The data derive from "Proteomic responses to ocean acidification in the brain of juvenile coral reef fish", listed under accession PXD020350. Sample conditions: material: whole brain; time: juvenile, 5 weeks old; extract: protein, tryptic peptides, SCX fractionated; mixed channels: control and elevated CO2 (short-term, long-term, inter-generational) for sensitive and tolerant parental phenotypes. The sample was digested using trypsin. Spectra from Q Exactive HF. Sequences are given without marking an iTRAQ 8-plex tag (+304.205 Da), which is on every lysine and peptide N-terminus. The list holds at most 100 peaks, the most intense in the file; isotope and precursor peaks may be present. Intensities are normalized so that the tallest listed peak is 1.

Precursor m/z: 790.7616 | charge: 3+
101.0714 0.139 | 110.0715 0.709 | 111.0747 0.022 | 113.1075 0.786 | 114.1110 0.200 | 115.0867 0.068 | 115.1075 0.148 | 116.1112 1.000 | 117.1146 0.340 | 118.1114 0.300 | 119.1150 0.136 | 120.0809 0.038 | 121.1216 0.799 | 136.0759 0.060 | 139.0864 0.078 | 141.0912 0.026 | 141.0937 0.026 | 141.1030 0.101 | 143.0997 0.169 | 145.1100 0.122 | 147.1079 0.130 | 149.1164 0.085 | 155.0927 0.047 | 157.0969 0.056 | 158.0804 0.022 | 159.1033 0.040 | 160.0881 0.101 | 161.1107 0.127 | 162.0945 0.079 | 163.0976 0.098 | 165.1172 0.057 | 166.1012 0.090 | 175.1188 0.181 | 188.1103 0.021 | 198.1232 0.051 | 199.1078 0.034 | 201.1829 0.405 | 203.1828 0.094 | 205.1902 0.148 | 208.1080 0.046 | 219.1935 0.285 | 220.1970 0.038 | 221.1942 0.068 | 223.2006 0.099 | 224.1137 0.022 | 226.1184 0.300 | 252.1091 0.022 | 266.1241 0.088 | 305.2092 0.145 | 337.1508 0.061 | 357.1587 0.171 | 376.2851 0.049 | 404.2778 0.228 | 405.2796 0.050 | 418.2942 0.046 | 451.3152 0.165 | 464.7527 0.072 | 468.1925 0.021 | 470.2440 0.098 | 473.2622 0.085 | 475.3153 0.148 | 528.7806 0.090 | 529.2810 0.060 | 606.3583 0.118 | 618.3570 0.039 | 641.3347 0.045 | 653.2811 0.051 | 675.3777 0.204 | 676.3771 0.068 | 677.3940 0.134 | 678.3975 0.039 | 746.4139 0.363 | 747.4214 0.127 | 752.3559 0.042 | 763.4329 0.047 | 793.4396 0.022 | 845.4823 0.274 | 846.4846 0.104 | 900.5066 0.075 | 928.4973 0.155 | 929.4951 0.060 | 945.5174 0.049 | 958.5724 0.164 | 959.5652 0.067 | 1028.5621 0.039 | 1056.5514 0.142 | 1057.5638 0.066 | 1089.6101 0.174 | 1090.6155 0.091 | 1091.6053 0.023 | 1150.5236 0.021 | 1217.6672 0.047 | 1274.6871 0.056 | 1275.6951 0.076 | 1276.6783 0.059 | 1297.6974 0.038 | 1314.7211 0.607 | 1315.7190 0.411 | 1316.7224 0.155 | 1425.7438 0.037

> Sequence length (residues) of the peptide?
It has 20 residues.

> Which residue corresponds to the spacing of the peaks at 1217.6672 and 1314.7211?
Gap of 97.0539 observed, consistent with residue mass 97.0528 for proline (P).

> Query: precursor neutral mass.
Subtract 1.00728 from the m/z and multiply the result by 3: 2369.263 Da.

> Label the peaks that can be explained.
y1 +R (175.12); y6 (618.36); y7 +G (675.38); y8 +A (746.41); y9 +V (845.48); y10 +L (958.57); y11 +M (1089.61); y12 +Q (1217.67); y13 +P (1314.72); b1 +V (404.28); b2 +A (475.32); b3 +M (606.36); b4 +A (677.39); b6 +NH (928.50); b6^2 (464.75); b7 +Q (1056.55); b7^2 (528.78); b9^2 +PQ (641.33); y13-17 (1297.70); y14-17 (1425.74); a1 (376.29); a6 (900.51); a7 (1028.56); int QP-28 (198.12); int NH-28 (224.11); int QP (226.12); int NH (252.11); int HQ (266.12); int PQM (357.16); int PQML (470.24); immonium Q (101.07); immonium H (110.07); reporter ion (113.11); reporter ion (114.11); reporter ion (115.11); reporter ion (116.11); reporter ion (117.11); reporter ion (118.11); reporter ion (119.12); reporter ion (121.12); immonium H isotope (111.07); b1 isotope (405.28); b7^2 isotope (529.28); y7 isotope (676.38); b4 isotope (678.40); y8 isotope (747.42); y9 isotope (846.48); b6 isotope (929.50); b7 isotope (1057.56); y11 isotope (1090.62); y13 isotope (1315.72); y13 2nd isotope (1316.72)

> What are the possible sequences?
VAMANHQPQMLVAGATSIAR
Confidence in the match: 0.99